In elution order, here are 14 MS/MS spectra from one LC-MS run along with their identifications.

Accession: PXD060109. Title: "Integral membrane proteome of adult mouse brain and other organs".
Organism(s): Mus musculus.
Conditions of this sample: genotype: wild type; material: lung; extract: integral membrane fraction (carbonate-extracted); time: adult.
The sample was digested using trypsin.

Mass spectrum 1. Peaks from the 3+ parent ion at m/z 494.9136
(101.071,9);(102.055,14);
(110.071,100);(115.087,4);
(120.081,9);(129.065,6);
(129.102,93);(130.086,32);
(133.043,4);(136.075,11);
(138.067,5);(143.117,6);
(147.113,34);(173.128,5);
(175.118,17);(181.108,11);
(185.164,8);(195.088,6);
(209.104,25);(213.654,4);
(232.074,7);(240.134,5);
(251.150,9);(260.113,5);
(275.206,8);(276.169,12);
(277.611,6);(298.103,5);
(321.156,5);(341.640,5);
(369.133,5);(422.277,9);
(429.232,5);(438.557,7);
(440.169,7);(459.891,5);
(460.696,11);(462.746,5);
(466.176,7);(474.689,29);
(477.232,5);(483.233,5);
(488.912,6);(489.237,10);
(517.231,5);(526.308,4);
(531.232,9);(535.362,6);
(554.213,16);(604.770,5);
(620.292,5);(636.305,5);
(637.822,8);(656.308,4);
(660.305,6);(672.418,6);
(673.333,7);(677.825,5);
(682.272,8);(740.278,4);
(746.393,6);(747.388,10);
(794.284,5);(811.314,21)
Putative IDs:
#1 HAC[Carbamidomethyl]ANQEHIFKK - 99%
Calculated monoisotopic mass: 1481.7198 Da
Fragment matches: immonium Q 101.071; immonium E 102.055; immonium H 110.071; immonium F 120.081; y1-H2O 129.102; y1-NH3 130.086; immonium C(cam) 133.043; y1 147.113; a2 181.108; b2 209.104; AC[Carbamidomethyl] internal 232.074; HI internal 251.150; y2 275.206; FK internal 276.169; b5²⁺ 277.611; b6²⁺ 341.640; b3 369.133; y3 422.277; b4 440.169; b8-NH3²⁺ 466.176; b8²⁺ 474.689; prec-H2O³⁺ 488.912; prec-NH3³⁺ 489.237; b9²⁺ 531.232; y4 535.362; b5 554.213; b10²⁺ 604.770; y10²⁺ 637.822; b11-NH3²⁺ 660.305; y5 672.418; y11²⁺ 673.333; b6 682.272; b7-NH3 794.284; b7 811.314

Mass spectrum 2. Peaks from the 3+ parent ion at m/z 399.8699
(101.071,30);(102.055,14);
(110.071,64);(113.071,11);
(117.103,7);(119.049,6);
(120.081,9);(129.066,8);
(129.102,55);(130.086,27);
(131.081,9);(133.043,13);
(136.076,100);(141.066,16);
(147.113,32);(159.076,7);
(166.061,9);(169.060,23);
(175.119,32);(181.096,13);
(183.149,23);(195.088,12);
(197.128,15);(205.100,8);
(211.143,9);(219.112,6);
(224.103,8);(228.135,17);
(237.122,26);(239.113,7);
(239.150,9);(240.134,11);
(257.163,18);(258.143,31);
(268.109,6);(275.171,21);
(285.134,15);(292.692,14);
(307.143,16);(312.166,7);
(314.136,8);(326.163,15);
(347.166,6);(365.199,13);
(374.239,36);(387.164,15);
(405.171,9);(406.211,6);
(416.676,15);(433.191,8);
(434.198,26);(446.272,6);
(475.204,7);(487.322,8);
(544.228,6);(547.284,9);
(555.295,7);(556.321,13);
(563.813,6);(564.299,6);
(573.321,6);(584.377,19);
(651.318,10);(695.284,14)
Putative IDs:
#1 HRDLELSGDR - 99%
Calculated monoisotopic mass: 1196.5898 Da
Fragment matches: immonium E 102.055; immonium H 110.071; y1 175.119; b3²⁺ 205.100; b5²⁺ 326.163; y3 347.166; y4 434.198; y5 547.284; b5 651.318

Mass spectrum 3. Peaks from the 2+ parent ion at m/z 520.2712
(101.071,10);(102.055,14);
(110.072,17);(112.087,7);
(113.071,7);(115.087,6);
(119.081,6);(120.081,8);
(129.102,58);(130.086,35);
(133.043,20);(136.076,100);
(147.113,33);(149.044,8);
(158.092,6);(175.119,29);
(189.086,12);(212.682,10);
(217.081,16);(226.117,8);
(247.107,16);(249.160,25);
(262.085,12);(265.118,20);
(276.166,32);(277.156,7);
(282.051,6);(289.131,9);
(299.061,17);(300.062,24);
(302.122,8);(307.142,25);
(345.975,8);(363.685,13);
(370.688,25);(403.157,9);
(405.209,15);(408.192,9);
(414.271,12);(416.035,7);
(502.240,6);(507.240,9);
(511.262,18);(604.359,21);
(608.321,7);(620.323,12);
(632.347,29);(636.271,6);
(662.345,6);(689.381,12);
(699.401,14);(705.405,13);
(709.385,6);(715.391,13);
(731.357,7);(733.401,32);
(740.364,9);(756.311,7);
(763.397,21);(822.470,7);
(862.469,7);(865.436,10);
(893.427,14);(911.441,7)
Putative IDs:
#1 RQFSITC[Carbamidomethyl]K - 85%
Calculated monoisotopic mass: 1038.5280 Da
Fragment matches: immonium Q 101.071; immonium R-NH3 112.087; immonium F 120.081; y1-H2O 129.102; y1-NH3 130.086; immonium C(cam) 133.043; y1 147.113; y2-H2O 289.131; y2 307.142; y3 408.192; b4-NH3 502.240; prec-H2O²⁺ 511.262; a5 604.359; b5 632.347; a6 705.405; b6-H2O 715.391; b6 733.401; a7 865.436; b7 893.427

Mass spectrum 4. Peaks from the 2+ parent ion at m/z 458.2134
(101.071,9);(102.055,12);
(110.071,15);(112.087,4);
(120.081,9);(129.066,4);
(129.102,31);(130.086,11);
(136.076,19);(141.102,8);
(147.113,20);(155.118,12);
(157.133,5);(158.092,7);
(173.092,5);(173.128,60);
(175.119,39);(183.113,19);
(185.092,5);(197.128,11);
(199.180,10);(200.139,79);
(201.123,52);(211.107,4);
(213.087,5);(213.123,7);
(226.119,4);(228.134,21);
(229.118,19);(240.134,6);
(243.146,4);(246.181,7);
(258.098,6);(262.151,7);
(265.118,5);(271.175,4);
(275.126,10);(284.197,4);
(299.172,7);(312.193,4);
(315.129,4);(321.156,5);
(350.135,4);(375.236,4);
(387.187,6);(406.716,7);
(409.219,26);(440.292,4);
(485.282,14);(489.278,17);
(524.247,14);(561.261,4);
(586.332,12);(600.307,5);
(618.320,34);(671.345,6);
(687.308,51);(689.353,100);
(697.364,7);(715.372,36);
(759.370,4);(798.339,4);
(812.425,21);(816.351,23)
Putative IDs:
#1 VEYDAYR - 99%
Calculated monoisotopic mass: 914.4134 Da
Fragment matches: immonium E 102.055; immonium R-NH3 112.087; immonium Y 136.076; y1-NH3 158.092; y1 175.119; a2 201.123; b2-H2O 211.107; b2 229.118; y2-NH3 321.156; YDA internal 350.135; y3 409.219; y4 524.247; y5 687.308; y6-H2O 798.339; y6 816.351

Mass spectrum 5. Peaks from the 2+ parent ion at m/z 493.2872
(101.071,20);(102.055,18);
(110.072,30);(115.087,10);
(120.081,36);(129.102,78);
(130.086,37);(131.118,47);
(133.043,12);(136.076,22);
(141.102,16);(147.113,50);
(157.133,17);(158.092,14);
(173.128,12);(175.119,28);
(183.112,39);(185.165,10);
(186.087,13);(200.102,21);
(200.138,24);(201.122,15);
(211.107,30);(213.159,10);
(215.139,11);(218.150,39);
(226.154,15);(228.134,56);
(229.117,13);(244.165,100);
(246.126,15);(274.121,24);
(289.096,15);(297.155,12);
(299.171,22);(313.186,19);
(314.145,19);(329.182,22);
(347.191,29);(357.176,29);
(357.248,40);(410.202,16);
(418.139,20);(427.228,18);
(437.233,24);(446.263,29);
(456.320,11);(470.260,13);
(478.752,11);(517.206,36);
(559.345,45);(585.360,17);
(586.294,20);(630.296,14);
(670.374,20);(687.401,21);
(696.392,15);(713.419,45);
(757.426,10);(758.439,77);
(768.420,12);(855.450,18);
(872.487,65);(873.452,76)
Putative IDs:
#1 INAQLVEAK - 99%
Calculated monoisotopic mass: 984.5604 Da
Fragment matches: immonium Q 101.071; immonium E 102.055; y1-H2O 129.102; y1-NH3 130.086; y1 147.113; a2 200.138; y2-NH3 201.122; b2-NH3 211.107; y2 218.150; b2 228.134; b3 299.171; AQL internal 313.186; NAQ internal 314.145; y3-H2O 329.182; y3 347.191; b4-NH3 410.202; b4 427.228; y4 446.263; QLVE internal 470.260; y5 559.345; y6-NH3 670.374; y6 687.401; y7 758.439; b7 768.420; y8-NH3 855.450; y8 872.487
Probably co-isolated: IC[Carbamidomethyl]QEVLPK (2+), giving y2 244.165; b2 274.121; y3 357.248; y4 456.320; y5 585.360; y6 713.419; y7 873.452

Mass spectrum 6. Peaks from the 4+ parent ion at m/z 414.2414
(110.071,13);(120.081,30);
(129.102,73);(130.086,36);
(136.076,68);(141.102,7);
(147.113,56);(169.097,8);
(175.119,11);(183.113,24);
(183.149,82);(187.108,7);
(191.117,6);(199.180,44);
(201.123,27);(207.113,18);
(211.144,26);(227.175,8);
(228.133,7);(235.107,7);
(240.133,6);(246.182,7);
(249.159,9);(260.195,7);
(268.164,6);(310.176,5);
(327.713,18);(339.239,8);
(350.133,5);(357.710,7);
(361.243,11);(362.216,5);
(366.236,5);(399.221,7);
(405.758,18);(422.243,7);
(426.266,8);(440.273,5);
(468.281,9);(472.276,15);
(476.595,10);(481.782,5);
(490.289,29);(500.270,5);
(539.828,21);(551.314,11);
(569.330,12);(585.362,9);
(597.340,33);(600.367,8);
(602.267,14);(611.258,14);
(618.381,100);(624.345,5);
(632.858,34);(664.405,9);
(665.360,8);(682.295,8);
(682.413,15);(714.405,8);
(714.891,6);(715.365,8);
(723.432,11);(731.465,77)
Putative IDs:
#1 LLYADVQKPTPRPR - 99%
Calculated monoisotopic mass: 1652.9362 Da
Fragment matches: immonium Y 136.076; y1 175.119; a2 199.180; b2 227.175; YAD internal 350.133; y6²⁺ 362.216; y11³⁺ 422.243; y7²⁺ 426.266; y12³⁺ 476.595; y8-NH3²⁺ 481.782; y8²⁺ 490.289; y9²⁺ 539.828; y10²⁺ 597.340; y11-NH3²⁺ 624.345; y11²⁺ 632.858; y6 723.432

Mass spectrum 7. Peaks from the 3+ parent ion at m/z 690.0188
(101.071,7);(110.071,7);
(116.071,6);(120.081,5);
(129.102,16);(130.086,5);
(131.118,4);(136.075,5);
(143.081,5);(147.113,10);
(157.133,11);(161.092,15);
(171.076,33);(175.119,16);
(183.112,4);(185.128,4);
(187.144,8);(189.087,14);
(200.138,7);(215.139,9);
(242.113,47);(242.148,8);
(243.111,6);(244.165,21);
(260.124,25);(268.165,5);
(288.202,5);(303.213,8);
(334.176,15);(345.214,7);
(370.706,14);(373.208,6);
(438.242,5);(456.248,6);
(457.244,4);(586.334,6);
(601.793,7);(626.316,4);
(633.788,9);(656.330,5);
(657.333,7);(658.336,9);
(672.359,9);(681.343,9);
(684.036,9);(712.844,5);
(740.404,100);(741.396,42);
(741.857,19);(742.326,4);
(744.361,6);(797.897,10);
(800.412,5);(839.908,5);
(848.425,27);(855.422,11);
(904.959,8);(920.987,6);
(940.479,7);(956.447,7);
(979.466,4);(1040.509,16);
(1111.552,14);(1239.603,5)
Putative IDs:
#1 TSAITLGNAQAGQDPGPGEKR - 99%
Calculated monoisotopic mass: 2067.0345 Da
Fragment matches: immonium Q 101.071; AI-CO internal 157.133; a2 161.092; b2-H2O 171.076; y1 175.119; AI internal 185.128; IT-CO internal 187.144; b2 189.087; IT internal 215.139; b3-H2O 242.113; b3 260.124; y2 303.213; a4 345.214; y7²⁺ 370.706; b4 373.208; b5-H2O 456.248; y5 586.334; y6-NH3 626.316; y20³⁺ 656.330; y14²⁺ 712.844; y7 740.404; y16²⁺ 797.897; y17-NH3²⁺ 839.908; y17²⁺ 848.425; y8 855.422; y18²⁺ 904.959; y19²⁺ 940.479; y10 1040.509; y11 1111.552; y12 1239.603

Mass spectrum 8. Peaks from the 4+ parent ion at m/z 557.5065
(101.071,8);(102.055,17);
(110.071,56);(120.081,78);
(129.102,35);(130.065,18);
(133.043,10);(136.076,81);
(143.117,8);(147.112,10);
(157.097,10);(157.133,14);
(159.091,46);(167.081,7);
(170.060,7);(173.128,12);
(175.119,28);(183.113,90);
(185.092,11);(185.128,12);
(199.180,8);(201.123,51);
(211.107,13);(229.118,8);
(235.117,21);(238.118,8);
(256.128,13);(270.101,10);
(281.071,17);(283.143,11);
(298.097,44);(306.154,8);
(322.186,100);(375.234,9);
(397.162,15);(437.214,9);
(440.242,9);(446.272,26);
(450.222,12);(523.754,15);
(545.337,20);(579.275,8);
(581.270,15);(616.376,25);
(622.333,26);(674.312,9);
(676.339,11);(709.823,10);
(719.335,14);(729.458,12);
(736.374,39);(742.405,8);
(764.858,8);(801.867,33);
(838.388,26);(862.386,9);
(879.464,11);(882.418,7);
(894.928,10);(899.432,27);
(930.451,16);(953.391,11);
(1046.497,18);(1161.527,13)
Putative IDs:
#1 EVVC[Carbamidomethyl]HPSAWDFYNGKDFR - 99%
Calculated monoisotopic mass: 2225.9953 Da
Fragment matches: a1 102.055; immonium H 110.071; immonium F 120.081; immonium C(cam) 133.043; immonium Y 136.076; PS-CO internal 157.097; immonium W 159.091; PS-H2O internal 167.081; y1 175.119; PS internal 185.092; a2 201.123; b2-H2O 211.107; b2 229.118; HP internal 235.117; PSA-H2O internal 238.118; PSA internal 256.128; C[Carbamidomethyl]H-CO internal 270.101; C[Carbamidomethyl]H internal 298.097; y2 322.186; VC[Carbamidomethyl]H internal 397.162; y3 437.214; y7²⁺ 450.222; y8²⁺ 523.754; y9²⁺ 581.270; y5 622.333; y10²⁺ 674.312; y11²⁺ 709.823; y6-NH3 719.335; y6 736.374; y13²⁺ 801.867; b8-H2O 862.386; y7-NH3 882.418; y7 899.432; y8 1046.497; y9 1161.527

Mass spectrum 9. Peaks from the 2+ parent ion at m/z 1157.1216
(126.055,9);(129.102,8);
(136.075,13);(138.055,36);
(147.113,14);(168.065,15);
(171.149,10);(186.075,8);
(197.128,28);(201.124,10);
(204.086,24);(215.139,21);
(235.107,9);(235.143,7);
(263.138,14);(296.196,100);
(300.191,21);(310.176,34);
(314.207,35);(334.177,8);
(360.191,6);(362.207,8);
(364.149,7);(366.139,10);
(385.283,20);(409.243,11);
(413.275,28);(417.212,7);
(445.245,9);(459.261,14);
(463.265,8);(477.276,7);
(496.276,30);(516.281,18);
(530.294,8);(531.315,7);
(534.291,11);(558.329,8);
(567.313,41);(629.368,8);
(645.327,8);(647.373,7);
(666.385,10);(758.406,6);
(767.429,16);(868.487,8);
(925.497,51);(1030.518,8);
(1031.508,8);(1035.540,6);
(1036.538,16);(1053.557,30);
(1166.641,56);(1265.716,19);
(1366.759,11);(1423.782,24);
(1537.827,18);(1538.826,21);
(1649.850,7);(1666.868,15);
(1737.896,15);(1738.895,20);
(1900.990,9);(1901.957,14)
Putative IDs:
#1 ITVVYAENGTVLQGTTVASVYK - 99%
Calculated monoisotopic mass: 2312.2264 Da
Fragment matches: y1-H2O 129.102; immonium Y 136.075; y1 147.113; b2-H2O 197.128; TV internal 201.124; b2 215.139; YA internal 235.107; VY-CO internal 235.143; VY internal 263.138; b3-H2O 296.196; TVV internal 300.191; y2 310.176; b3 314.207; VYA internal 334.177; VVY internal 362.207; YAE internal 364.149; a4 385.283; y3 409.243; b4 413.275; y4 496.276; b5-H2O 558.329; y5 567.313; b6-H2O 629.368; b6 647.373; y6 666.385; b7-H2O 758.406; y7 767.429; y8 868.487; y9 925.497; b10-H2O 1030.518; b10-NH3 1031.508; y10-H2O 1035.540; y10-NH3 1036.538; y10 1053.557; y11 1166.641; y12 1265.716; y13 1366.759; y14 1423.782; y15 1537.827; y15 M+1 1538.826; y16-NH3 1649.850; y16 1666.868; y17 1737.896; y17 M+1 1738.895

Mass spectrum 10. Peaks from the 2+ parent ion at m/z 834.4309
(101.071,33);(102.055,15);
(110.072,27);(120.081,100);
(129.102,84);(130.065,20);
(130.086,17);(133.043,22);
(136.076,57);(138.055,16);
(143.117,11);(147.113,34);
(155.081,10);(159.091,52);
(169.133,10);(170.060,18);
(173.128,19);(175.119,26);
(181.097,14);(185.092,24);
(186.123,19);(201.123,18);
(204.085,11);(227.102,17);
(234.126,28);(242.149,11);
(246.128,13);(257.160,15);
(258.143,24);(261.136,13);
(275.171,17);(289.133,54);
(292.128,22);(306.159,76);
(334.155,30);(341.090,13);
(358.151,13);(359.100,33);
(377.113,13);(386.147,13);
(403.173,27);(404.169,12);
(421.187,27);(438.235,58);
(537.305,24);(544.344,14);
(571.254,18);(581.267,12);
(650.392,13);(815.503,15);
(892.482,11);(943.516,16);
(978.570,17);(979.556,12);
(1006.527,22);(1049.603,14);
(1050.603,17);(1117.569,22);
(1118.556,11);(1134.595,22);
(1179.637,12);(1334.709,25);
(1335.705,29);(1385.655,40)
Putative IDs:
#1 WFSIQNNQLVYQK - 99%
Calculated monoisotopic mass: 1666.8467 Da
Fragment matches: immonium Q 101.071; immonium F 120.081; y1-H2O 129.102; y1-NH3 130.086; immonium Y 136.076; y1 147.113; immonium W 159.091; SI-CO internal 173.128; SI internal 201.123; IQ internal 242.149; y2-H2O 257.160; y2-NH3 258.143; y2 275.171; YQ internal 292.128; a2 306.159; b2 334.155; b3-H2O 403.173; b3 421.187; y3 438.235; y4 537.305; y5 650.392; y7 892.482; y8 1006.527; y9-NH3 1117.569; y9 1134.595; y11 1334.709; y11 M+1 1335.705

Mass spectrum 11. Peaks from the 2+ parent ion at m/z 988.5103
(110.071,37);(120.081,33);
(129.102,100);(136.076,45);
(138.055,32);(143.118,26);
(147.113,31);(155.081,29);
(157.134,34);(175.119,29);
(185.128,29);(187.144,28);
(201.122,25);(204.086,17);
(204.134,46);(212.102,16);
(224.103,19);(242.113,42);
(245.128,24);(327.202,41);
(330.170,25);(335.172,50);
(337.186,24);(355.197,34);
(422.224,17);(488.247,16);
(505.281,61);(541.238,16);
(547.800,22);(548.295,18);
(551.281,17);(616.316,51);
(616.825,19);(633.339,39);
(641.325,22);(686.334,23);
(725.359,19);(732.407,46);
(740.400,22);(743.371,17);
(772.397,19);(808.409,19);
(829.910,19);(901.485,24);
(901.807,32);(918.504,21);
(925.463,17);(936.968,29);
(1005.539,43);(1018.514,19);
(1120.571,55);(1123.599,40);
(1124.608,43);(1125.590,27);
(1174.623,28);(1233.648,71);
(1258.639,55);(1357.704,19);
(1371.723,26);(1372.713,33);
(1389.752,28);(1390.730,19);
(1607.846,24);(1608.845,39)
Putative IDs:
#1 ALSGGGGSGVLDSSVVQGLMGK - 99%
Calculated monoisotopic mass: 1975.0044 Da
Fragment matches: y1-H2O 129.102; y1 147.113; a2 157.134; b2 185.128; y2 204.134; VVQ internal 327.202; y3 335.172; y5-NH3 488.247; y5 505.281; y6-NH3 616.316; y6 633.339; b10-H2O 725.359; y7 732.407; b10 743.371; y9-NH3 901.485; y9 918.504; y10 1005.539; y11 1120.571; y12 1233.648; y14-H2O 1371.723; y14-NH3 1372.713; y14 1389.752

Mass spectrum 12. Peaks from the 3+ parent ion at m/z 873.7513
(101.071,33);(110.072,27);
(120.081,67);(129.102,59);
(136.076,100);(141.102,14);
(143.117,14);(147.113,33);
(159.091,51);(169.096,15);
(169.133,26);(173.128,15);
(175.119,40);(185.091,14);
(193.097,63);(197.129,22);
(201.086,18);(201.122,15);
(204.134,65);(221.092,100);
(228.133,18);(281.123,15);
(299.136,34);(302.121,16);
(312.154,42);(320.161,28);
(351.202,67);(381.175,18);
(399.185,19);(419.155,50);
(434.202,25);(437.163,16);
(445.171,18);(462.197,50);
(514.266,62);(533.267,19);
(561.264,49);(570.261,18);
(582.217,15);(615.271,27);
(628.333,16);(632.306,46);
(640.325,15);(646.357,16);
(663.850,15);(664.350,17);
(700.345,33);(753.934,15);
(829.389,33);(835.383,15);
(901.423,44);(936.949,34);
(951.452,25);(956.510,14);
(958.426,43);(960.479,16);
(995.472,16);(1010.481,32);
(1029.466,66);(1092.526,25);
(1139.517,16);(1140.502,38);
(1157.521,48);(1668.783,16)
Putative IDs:
#1 GYVPSNYVAPVDSIQAEEWYFGK - 99%
Calculated monoisotopic mass: 2618.2329 Da
Fragment matches: immonium Q 101.071; immonium F 120.081; y1-H2O 129.102; immonium Y 136.076; AP-CO internal 141.102; y1 147.113; immonium W 159.091; AP internal 169.096; VP-CO internal 169.133; SI-CO internal 173.128; PS internal 185.091; a2 193.097; VP internal 197.129; AE internal 201.086; SI internal 201.122; y2 204.134; b2 221.092; PSN-H2O internal 281.123; PSN internal 299.136; PVD internal 312.154; b3 320.161; y3 351.202; PVDS internal 399.185; EEW internal 445.171; PSNY internal 462.197; y4 514.266; PSNYV internal 561.264; y9-H2O²⁺ 570.261; PSNYVA internal 632.306; PVDSIQ internal 640.325; y5 700.345; y6 829.389; b9 951.452; y7 958.426; y8 1029.466; y9-H2O 1139.517; y9-NH3 1140.502; y9 1157.521; y14 1668.783

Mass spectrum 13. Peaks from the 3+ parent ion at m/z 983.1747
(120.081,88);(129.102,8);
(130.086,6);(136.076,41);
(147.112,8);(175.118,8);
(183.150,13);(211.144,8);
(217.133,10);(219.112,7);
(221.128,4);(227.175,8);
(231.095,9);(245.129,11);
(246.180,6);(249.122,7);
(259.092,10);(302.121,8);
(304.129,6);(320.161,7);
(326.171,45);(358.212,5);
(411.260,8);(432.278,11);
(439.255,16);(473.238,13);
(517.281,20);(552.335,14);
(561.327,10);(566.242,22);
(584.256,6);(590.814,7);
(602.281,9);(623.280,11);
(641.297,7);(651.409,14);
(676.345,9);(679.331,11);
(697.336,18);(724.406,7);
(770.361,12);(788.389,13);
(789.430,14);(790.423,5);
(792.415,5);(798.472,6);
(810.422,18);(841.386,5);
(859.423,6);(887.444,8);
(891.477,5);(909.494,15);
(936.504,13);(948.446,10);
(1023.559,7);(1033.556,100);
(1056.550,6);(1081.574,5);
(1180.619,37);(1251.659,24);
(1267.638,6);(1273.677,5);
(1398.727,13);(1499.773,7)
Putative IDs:
#1 EEPIDIIVFATGYTFAFPFLDESVVK - 99%
Calculated monoisotopic mass: 2946.4943 Da
Fragment matches: immonium F 120.081; y1-H2O 129.102; y1-NH3 130.086; immonium Y 136.076; y1 147.112; PI-CO internal 183.150; PI internal 211.144; FP-CO internal 217.133; FA internal 219.112; TF-CO internal 221.128; II internal 227.175; a2 231.095; FP internal 245.129; y2 246.180; TF internal 249.122; b2 259.092; FAT internal 320.161; PID internal 326.171; PFL internal 358.212; y4 432.278; PIDI internal 439.255; PFLD internal 473.238; y9²⁺ 517.281; PIDII internal 552.335; y5 561.327; b5-H2O 566.242; b5 584.256; y10²⁺ 590.814; PFLDE internal 602.281; PIDIIV internal 651.409; y6 676.345; b6-H2O 679.331; b6 697.336; y7 789.430; b7-H2O 792.415; b7 810.422; b8-H2O 891.477; b8 909.494; y8 936.504; y9 1033.556; b9 1056.550; y10 1180.619; y11 1251.659; b12-H2O 1267.638; y12 1398.727; y13 1499.773

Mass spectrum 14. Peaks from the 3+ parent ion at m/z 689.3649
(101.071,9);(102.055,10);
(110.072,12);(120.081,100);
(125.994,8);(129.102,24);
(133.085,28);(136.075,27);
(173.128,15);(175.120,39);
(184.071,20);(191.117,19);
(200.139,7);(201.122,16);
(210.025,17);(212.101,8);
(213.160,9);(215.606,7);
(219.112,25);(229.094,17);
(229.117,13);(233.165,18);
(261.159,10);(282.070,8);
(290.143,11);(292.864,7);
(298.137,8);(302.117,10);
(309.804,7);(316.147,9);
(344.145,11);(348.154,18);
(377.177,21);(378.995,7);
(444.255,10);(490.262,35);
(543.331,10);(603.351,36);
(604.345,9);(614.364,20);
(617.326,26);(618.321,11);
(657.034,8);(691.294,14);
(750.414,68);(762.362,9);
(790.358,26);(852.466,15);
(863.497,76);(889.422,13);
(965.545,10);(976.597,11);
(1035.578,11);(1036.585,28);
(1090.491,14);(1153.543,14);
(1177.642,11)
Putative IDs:
#1 FAEVEDVVNSILFLLSDR - 99%
Calculated monoisotopic mass: 2065.0732 Da
Fragment matches: immonium E 102.055; immonium F 120.081; SI-CO internal 173.128; y1 175.120; a2 191.117; SI internal 201.122; b2 219.112; EV internal 229.117; LF-CO internal 233.165; LF internal 261.159; y2 290.143; LSD-H2O internal 298.137; LSD internal 316.147; VED internal 344.145; b3 348.154; y3 377.177; y4 490.262; y5 603.351; b6 691.294; y6 750.414; a7 762.362; b7 790.358; y7 863.497; b8 889.422; y8 976.597; b10 1090.491; y10 1177.642